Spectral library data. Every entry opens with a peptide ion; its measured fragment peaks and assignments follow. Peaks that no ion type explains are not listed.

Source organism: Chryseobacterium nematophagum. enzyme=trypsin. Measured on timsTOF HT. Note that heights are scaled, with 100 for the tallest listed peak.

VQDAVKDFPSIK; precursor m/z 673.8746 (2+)
* 343.1589 -> 5 b3;
* 414.1938 -> 2 b4;
* 444.2808 -> 7 y4;
* 513.2687 -> 2 b5;
* 535.2798 -> 2 b10-H2O^2;
* 591.3497 -> 6 y5;
* 615.3348 -> 5 y11-H2O^2;
* 664.8571 -> 2 p-H2O^2;
* 688.3672 -> 3 y6-H2O;
* 706.3804 -> 7 y6;
* 756.3862 -> 3 b7;
* 834.4717 -> 11 y7;
* 875.4601 -> 1 a8;
* 903.4623 -> 4 b8;
* 933.5460 -> 4 y8;
* 1004.5767 -> 4 y9;
* 1069.5513 -> 1 b10-H2O;
* 1087.5350 -> 3 b10;
* 1101.5803 -> 1 y10-H2O;
* 1119.6082 -> 19 y10;
* 1200.6262 -> 2 b11;
* 1229.6470 -> 12 y11-H2O;
* 1247.6671 -> 12 y11;
* 1346.7350 -> 100 p
How sure: secure

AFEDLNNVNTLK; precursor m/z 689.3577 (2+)
* 260.1966 -> 2 y2;
* 277.1161 -> 5 internal FE;
* 328.1645 -> 2 internal NNV;
* 343.1618 -> 2 internal DLN;
* 348.1527 -> 4 b3;
* 358.1601 -> 2 internal EDL;
* 361.2429 -> 10 y3;
* 392.1465 -> 11 internal FED;
* 458.2620 -> 2 y8^2;
* 463.1819 -> 19 b4;
* 475.2879 -> 29 y4;
* 505.2283 -> 3 internal FEDL;
* 548.2713 -> 9 a5;
* 558.2554 -> 3 b5-H2O;
* 574.3561 -> 15 y5;
* 576.2672 -> 6 b5;
* 644.8273 -> 3 y11-H2O^2;
* 673.2784 -> 2 b6-NH3;
* 680.3486 -> 3 p-H2O^2;
* 784.4323 -> 2 y7-H2O;
* 785.4123 -> 9 y7-NH3;
* 787.3253 -> 2 b7-NH3;
* 802.4419 -> 100 y7;
* 804.3503 -> 6 b7;
* 898.4933 -> 5 y8-NH3;
* 903.4246 -> 4 b8;
* 915.5259 -> 43 y8;
* 1030.5537 -> 82 y9;
* 1141.5798 -> 14 y10-H2O;
* 1159.5955 -> 89 y10;
* 1288.6464 -> 6 y11-H2O;
* 1306.6655 -> 9 y11
How sure: secure

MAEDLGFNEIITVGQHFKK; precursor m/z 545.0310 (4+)
* 422.2458 -> 6 y7^2;
* 447.1632 -> 7 b4;
* 463.7675 -> 6 y8-H2O^2;
* 464.2556 -> 6 y8-NH3^2;
* 470.2166 -> 7 internal GQHF;
* 559.3369 -> 9 y4;
* 560.2482 -> 8 b5;
* 617.2506 -> 6 b6;
* 650.3751 -> 6 y11^2;
* 687.3980 -> 8 y5;
* 744.4199 -> 26 y6;
* 764.3204 -> 13 b7;
* 800.4380 -> 6 y14-H2O^2;
* 809.4370 -> 9 y14^2;
* 843.4818 -> 36 y7;
* 926.5236 -> 12 y8-H2O;
* 944.5304 -> 100 y8;
* 1057.6206 -> 61 y9;
* 1170.7025 -> 23 y10
How sure: secure